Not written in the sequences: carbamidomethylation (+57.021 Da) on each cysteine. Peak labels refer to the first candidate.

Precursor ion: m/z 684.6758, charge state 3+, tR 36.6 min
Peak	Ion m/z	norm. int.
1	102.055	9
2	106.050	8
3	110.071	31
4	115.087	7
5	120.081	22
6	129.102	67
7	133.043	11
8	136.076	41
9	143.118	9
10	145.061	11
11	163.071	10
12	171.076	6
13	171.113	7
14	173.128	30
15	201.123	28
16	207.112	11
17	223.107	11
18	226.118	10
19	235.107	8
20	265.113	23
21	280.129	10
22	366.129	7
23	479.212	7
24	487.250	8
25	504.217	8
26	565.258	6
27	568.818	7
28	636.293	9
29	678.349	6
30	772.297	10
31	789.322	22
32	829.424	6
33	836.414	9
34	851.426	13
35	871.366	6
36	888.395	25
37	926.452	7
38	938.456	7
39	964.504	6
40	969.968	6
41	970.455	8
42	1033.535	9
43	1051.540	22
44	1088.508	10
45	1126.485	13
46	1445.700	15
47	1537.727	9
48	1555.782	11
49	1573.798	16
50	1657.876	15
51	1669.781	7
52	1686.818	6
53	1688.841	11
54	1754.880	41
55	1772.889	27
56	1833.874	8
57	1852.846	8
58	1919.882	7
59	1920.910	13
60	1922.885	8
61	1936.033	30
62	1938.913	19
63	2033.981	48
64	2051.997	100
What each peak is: 110.07: immonium H, 120.08: immonium F, 136.08: immonium Y, 173.13: a2, 201.12: b2, 207.11: internal SF-CO, 235.11: internal SF, 280.13: y2, 366.13: internal SYD, 479.21: b4, 504.22: y4, 678.35: b6, 772.30: y7-NH3, 789.32: y7, 836.41: b8, 871.37: y8-NH3, 888.40: y8, 926.45: y17^2, 964.50: b9, 969.97: y18^2, 1033.54: b10-H2O, 1051.54: b10, 1088.51: y10, 1445.70: y14, 1555.78: y15-H2O, 1573.80: y15, 1688.84: y16, 1754.88: b17-H2O, 1772.89: b17, 1833.87: y17-H2O, 1920.91: y18-H2O, 1938.91: y18
Likeliest peptide: ISYDKAASKSIVNNGHSFN - 99%
Mods: none
Error: -0.8 ppm
Neutral mass: 2051.006 Da
Residues whose order the peaks leave open: A7-S8, N13-G15, H16-S17, F18-N19

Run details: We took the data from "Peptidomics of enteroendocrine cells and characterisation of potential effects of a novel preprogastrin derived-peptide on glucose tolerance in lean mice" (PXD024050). The sample is from Mus musculus. Protease treatment was omitted before the peptides were measured. MS used: Q Exactive.